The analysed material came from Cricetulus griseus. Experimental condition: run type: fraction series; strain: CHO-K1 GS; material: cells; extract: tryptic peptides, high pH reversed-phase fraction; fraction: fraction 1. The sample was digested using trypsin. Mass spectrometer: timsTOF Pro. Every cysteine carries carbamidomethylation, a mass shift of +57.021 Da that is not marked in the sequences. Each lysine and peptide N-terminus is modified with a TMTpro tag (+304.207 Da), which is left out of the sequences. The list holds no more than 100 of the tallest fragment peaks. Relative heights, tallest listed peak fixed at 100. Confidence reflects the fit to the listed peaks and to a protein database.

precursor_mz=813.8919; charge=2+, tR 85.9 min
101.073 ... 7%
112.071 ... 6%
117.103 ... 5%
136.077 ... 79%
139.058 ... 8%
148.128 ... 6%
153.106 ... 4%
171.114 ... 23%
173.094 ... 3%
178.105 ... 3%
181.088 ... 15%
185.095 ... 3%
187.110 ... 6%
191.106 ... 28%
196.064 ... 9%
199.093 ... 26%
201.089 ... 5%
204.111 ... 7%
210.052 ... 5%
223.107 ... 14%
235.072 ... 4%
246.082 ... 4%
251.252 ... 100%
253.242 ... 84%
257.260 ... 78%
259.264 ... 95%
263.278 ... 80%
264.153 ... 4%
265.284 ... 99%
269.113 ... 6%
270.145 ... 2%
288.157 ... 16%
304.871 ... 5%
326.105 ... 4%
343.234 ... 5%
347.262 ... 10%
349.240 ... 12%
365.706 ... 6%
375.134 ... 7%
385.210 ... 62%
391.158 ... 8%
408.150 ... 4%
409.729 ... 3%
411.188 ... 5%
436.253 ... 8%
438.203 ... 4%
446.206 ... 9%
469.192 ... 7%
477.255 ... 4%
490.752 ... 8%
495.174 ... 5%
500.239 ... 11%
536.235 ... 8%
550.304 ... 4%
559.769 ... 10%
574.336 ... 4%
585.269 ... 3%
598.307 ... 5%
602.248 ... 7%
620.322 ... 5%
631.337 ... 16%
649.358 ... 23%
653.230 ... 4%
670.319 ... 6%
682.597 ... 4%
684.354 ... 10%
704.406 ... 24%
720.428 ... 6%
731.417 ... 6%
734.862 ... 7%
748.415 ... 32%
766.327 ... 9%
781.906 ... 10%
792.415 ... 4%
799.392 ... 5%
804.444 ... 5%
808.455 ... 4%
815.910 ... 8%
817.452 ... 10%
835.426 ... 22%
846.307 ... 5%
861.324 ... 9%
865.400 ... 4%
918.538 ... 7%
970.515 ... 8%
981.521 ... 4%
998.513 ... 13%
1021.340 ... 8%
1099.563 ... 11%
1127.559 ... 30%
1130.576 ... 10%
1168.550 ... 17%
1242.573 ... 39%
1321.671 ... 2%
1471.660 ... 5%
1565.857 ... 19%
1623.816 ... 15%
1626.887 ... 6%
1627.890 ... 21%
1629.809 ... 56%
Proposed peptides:
  GDATVSYEDPPTA [0.99]
Modified residues: only the fixed ones
Formula: C64[13C]7H108N14[15N]2O27
Calculated mass: 1625.7745 Da
Mass error: -3.2 ppm
Intensity explained: 26%
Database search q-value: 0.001
Peptide ends: one end was not made by the enzyme
Residues whose order the peaks leave open: G1-D2, A3-T4, S6-Y7, T12-A13
Marked peaks: imm(Y) = 136.077 | y4+ = 385.210 | b9+ = 1242.573 | b5+ = 748.415 | b8+ = 1127.559 | y2+ = 191.106 | b4+ = 649.358 | y3+ = 288.157 | b4-H2O+ = 631.337 | b7+ = 998.513 | y5+ = 500.239 | a8+ = 1099.563 | b6-H2O+ = 817.452 | a7+ = 970.515 | a5+ = 720.428 | int. DPPT = 411.188 | int. SYED = 495.174 | b2+ = 477.255 | y2-H2O+ = 173.094 | y3-H2O+ = 270.145